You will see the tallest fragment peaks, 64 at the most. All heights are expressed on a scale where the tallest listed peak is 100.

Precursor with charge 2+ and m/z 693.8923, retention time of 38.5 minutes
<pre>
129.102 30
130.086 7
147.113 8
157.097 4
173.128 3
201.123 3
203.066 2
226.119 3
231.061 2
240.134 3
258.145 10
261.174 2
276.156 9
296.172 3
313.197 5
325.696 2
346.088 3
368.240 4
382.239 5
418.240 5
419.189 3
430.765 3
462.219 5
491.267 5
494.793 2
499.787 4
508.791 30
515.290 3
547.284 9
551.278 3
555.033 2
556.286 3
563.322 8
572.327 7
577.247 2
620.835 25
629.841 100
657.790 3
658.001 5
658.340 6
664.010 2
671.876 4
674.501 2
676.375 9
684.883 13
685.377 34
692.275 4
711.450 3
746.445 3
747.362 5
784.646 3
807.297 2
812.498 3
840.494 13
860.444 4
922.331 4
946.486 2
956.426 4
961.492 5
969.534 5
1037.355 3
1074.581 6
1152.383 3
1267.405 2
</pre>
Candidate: GVRLTIAEERDK
Probability correct: 0.90
Molecular formula: C58H103N19O20
Calculated monoisotopic mass: 1385.7627 Da
Explained intensity: 41%
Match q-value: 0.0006
From protein: 40S ribosomal protein S4 (LOC113495374, A0A7E5VNH5)
Taxon: Trichoplusia ni
Observed mass: 1385.770 Da
Order not shown by the fragments: G1-V2
Peak assignments:
ion	m/z
a2	129.102
y1-NH3	130.086
y1	147.113
b2	157.097
b3-NH3	296.172
b3	313.197
y3	418.240
y4	547.284
b10++	563.322
b11++	620.835
precursor-H2O++	684.883
precursor-NH3++	685.377
b7	711.450
y6	747.362
a8	812.498
b8	840.494
y7	860.444
y8	961.492
b9	969.534
y9	1074.581

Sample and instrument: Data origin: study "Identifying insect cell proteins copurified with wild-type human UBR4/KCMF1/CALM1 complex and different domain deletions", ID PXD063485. The biological source of the sample is Trichoplusia ni. Recorded for this sample: strain: High Five cells; material: purified recombinant human UBR4/KCMF1/CALM1 complex with copurified insect proteins; extract: HisTrap affinity and size-exclusion purification. Protein digestion was performed with trypsin. For these measurements the instrument was Orbitrap Exploris 480 and fragmentation was done by HCD.